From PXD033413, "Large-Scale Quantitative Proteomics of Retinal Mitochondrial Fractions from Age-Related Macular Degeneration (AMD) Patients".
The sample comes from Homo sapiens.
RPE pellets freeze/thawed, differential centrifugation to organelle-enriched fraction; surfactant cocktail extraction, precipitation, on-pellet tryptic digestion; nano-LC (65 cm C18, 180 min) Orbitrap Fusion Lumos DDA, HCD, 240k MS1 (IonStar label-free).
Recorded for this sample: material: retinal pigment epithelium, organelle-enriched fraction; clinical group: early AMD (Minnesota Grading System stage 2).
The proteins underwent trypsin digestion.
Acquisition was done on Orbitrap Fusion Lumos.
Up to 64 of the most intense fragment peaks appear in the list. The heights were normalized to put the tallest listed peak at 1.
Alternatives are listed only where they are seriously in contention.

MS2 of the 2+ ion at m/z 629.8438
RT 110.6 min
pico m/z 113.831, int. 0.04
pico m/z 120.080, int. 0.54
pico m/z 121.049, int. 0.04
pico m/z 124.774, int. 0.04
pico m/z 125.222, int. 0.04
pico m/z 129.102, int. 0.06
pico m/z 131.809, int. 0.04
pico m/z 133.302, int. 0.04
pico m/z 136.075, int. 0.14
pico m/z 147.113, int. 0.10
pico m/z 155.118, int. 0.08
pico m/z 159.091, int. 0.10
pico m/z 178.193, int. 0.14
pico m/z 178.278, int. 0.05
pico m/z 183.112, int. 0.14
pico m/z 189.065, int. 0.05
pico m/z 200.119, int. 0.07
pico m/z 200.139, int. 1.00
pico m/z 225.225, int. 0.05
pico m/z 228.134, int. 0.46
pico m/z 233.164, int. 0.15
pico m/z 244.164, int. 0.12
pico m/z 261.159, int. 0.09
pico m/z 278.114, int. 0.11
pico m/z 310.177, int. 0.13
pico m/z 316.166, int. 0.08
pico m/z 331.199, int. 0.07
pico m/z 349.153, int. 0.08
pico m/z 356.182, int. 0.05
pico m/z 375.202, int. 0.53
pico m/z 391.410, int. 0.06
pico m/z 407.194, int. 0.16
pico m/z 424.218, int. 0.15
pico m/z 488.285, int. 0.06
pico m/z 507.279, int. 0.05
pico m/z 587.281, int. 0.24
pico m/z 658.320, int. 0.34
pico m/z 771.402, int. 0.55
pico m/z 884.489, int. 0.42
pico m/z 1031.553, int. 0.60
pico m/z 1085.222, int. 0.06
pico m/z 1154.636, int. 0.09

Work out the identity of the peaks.
147.113: y1
310.177: y2
424.218: y3
587.281: y4
658.320: y5
771.402: y6
884.489: y7
1031.553: y8
228.134: b2
375.202: b3
488.285: b4
129.102: y1-H2O
407.194: y3-NH3
200.139: a2
233.164: LF-CO internal
261.159: LF internal
278.114: YN internal
349.153: AYN internal
120.080: immonium F
136.075: immonium Y

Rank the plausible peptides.
NLFILAYNYK [99%]

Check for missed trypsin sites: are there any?
Missed cleavages: none.

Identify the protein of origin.
Fatty acid CoA ligase Acsl3 (ACSL3, O95573), residues 407 to 416.